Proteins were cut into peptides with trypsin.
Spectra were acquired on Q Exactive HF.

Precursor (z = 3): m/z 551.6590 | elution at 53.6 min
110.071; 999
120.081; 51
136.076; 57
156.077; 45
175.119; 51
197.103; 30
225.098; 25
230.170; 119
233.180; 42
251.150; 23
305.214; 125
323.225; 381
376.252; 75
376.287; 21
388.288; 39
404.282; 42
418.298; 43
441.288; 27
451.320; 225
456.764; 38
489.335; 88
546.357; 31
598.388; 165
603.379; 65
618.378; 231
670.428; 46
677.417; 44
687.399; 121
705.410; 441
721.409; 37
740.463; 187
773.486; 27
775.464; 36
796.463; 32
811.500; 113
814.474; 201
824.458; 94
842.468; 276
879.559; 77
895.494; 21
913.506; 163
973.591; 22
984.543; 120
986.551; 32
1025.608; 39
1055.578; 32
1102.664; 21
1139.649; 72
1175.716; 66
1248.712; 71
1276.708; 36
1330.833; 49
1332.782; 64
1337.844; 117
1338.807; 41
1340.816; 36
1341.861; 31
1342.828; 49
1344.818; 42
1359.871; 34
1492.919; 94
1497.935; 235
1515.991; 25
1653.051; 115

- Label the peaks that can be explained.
  110.071 is H immonium, 705.410 is b4, 842.468 is b5, 618.378 is b3, 451.320 is y1, 814.474 is a5, 740.463 is y4, 598.388 is y2, 913.506 is b6, 305.214 is whole tag, 687.399 is b4-H2O, 984.543 is b7, 811.500 is y5, 824.458 is b5-H2O, 489.335 is b2, 376.252 is b1, 120.081 is F immonium, 677.417 is a4, 1055.578 is b8, 197.103 is int SH-CO, 225.098 is int SH, 895.494 is b6-H2O

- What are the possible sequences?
  [TMTpro]-ALESHAAAFK[TMTpro], high

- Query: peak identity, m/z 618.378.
  m/z 618.378 is assigned as b3, that is, the first 3 residues (ALE), charge 1+.

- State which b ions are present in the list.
  b1, b2, b3, b4, b5, b6, b7 and b8.